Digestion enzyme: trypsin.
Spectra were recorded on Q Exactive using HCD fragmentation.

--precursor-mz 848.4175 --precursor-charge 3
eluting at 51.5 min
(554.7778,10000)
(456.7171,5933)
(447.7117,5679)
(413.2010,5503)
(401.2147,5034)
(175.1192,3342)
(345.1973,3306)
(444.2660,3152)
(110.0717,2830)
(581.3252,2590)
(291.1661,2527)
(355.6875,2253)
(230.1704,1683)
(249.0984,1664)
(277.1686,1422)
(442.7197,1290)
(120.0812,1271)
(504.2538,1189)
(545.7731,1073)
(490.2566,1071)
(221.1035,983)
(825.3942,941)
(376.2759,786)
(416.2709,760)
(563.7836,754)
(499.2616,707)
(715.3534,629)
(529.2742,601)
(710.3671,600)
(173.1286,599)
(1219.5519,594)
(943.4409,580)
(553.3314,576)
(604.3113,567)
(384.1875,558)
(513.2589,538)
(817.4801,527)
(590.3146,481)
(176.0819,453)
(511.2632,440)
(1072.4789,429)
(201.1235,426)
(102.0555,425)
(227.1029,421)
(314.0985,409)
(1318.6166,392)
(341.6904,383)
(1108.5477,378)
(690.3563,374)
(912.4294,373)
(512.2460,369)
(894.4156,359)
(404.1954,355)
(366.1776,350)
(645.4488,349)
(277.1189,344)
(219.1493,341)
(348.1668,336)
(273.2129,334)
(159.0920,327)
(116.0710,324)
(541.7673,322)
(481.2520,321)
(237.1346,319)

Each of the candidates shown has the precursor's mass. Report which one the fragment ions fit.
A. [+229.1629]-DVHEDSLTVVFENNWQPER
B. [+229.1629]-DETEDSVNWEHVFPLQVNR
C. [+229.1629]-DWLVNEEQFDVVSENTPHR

Answer: A ([+229.1629]-DVHEDSLTVVFENNWQPER).

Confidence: 0.99
Peaks accounted for: 175.12 = y1+ +R; 401.21 = y3+ +PE; 529.27 = y4+ +Q; 715.35 = y5+ +W; 943.44 = y7+ +NN; 1072.48 = y8+ +E; 1219.55 = y9+ +F; 1318.62 = y10+ +V; 345.20 = b1+ +[+229.1629]-D; 444.27 = b2+ +V; 581.33 = b3+ +H; 291.17 = b3++; 710.37 = b4+ +E; 355.69 = b4++; 825.39 = b5+ +D; 413.20 = b5++; 912.43 = b6+ +S; 456.72 = b6++; 513.26 = b7++ +L; 563.78 = b8++ +T; 384.19 = y3-NH3+; 511.26 = y4-H2O+; 512.25 = y4-NH3+; 404.20 = b5-H2O++; 894.42 = b6-H2O+; 447.71 = b6-H2O++; 504.25 = b7-H2O++; 1108.55 = b8-H2O+; 554.78 = b8-H2O++; 604.31 = b9-H2O++; 416.27 = a2+; 553.33 = a3+; 173.13 = int. SL-CO; 201.12 = int. SL; 227.10 = int. PE; 237.13 = int. VH; 277.12 = int. FE; 348.17 = int. VHE-H2O; 366.18 = int. VHE; 102.06 = Imm-E; 110.07 = Imm-H; 120.08 = Imm-F; 159.09 = Imm-W; 230.17 = whole tag